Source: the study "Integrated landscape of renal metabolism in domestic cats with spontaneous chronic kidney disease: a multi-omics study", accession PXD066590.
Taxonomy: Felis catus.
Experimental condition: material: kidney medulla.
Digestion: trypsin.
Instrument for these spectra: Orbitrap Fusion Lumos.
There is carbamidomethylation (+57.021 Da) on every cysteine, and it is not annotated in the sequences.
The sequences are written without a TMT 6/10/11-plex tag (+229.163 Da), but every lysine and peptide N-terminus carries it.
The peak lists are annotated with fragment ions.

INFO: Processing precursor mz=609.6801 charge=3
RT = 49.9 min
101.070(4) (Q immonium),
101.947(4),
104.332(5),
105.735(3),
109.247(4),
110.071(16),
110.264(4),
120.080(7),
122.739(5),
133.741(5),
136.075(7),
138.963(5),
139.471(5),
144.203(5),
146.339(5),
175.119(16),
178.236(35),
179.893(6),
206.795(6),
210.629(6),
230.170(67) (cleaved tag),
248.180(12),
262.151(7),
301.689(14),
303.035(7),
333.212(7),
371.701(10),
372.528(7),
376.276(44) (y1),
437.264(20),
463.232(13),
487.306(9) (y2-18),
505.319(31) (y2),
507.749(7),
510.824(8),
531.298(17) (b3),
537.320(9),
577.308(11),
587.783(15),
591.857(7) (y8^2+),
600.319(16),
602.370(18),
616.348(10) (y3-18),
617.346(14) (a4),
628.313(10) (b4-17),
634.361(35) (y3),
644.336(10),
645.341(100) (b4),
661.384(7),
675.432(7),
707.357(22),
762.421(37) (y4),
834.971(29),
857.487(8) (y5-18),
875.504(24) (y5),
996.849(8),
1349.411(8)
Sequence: EATNPPIIQEEK [99%]
PTMs: only the fixed ones
Formula: C75[13C]8H137N17[15N]2O26
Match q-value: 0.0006
Protein match: Protein disulfide-isomerase (PDIA3, A0ABI8ACP4)
Precursor neutral mass: 1826.018 Da
Residues whose order the peaks leave open: E1-T3, P5-I7